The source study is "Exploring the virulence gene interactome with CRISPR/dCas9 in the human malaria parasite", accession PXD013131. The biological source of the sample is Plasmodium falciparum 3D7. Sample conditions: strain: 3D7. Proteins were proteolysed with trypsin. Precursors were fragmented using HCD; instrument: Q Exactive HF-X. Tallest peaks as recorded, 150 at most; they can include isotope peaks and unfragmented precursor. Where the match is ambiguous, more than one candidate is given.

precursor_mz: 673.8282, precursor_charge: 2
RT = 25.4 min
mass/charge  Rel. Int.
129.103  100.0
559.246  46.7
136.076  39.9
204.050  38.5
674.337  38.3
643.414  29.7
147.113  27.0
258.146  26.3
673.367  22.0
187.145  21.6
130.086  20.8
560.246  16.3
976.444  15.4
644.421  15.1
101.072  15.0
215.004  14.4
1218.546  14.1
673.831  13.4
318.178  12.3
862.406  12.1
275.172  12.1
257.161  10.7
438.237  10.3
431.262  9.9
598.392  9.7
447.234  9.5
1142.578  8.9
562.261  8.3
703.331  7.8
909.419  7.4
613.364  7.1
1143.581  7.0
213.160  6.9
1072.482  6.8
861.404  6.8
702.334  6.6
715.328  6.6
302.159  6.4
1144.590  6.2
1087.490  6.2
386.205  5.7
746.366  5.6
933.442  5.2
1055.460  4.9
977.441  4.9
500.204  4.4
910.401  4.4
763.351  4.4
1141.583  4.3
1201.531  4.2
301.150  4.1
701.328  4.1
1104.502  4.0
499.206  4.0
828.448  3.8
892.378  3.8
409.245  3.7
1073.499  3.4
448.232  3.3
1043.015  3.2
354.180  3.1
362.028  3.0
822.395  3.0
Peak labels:
147.113 → y1 +K
275.172 → y2 +Q
438.237 → y3 +Y
715.328 → y5 +NY
862.406 → y6 +F
976.444 → y7 +N
1104.502 → y8 +Q
1218.546 → y9 +N
746.366 → b6
909.419 → b7 +Y
1072.482 → b8 +Y
129.103 → y1-H2O
130.086 → y1-NH3
257.161 → y2-H2O
258.146 → y2-NH3
1087.490 → y8-NH3
1201.531 → y9-NH3
354.180 → b3-NH3
892.378 → b7-NH3
1055.460 → b8-NH3
673.831 → p++
101.072 → Q immonium
136.076 → Y immonium
977.441 → y7 iso1
ID: KNQNFNYYQK
Match confidence: very high, 99%
Mods: none; Matched intensity: 47%; Backbone bonds with an ion: 9 of 9; Species: Plasmodium falciparum; Neutral mass: 1345.642 Da